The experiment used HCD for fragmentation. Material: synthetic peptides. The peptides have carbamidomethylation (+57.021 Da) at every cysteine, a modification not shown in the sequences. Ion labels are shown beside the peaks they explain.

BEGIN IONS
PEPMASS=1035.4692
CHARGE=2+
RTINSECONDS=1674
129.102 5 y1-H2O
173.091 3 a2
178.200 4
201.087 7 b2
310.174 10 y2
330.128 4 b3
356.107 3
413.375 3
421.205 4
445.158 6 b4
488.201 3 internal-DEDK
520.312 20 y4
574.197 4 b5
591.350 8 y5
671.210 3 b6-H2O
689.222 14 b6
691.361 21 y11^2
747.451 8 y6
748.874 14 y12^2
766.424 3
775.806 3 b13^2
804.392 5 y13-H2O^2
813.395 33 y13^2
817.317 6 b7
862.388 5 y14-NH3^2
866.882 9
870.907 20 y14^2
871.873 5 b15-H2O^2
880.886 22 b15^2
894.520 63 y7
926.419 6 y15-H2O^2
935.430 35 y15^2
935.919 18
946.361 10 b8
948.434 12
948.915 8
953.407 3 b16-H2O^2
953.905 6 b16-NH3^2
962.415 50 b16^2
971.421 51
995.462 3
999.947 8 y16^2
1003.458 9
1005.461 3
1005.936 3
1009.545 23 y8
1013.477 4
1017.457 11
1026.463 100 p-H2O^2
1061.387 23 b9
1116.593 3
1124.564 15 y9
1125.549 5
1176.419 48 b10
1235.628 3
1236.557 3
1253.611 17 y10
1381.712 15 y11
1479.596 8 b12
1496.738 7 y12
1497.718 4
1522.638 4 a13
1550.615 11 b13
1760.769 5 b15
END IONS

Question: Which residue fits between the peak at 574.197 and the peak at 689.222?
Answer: The spacing comes out at 115.025. That corresponds to aspartate (D), residue mass 115.027.

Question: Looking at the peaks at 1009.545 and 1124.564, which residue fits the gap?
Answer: The difference is 115.019, which corresponds to aspartate (D), residue mass 115.027.

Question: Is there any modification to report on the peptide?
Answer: The answer is no.

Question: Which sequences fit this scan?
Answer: AEEDEDKEDDFRAPLYK - 99%

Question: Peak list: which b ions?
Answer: b2, b3, b4, b5, b6, b7, b8, b9, b10, b12, b13, b15 and b16.